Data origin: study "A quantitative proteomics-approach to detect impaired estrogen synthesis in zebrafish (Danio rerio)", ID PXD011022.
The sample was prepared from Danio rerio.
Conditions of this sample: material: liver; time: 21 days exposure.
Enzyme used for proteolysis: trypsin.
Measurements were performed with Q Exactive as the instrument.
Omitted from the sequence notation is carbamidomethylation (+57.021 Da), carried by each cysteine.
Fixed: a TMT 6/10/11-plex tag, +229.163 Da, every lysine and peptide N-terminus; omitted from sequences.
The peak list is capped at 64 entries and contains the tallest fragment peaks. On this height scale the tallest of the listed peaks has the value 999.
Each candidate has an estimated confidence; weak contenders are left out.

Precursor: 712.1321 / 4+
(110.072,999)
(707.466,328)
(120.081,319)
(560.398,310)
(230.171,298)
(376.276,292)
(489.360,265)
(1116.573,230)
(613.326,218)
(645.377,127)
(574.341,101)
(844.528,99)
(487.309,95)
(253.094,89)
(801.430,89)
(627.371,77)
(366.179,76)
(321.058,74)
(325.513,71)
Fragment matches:
110.072  imm(H)
120.081  imm(F)
230.171  cleaved tag
253.094  internal-DH
366.179  internal-IDH
376.276  y1
487.309  b3
489.360  y2
560.398  y3
574.341  b4
627.371  b5-H2O
645.377  b5
707.466  y4
844.528  y5
1116.573  b9
Top hit: ASVSAENIDHILYTEEHFALK (confidence 90%)
Modified residues: only the fixed ones; Molecular formula: C123[13C]8H203N29[15N]2O39; Theoretical neutral mass: 2844.5064 Da; Mass error: -2.5 ppm; Bond coverage: 9 of 20; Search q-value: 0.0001; Species: Danio rerio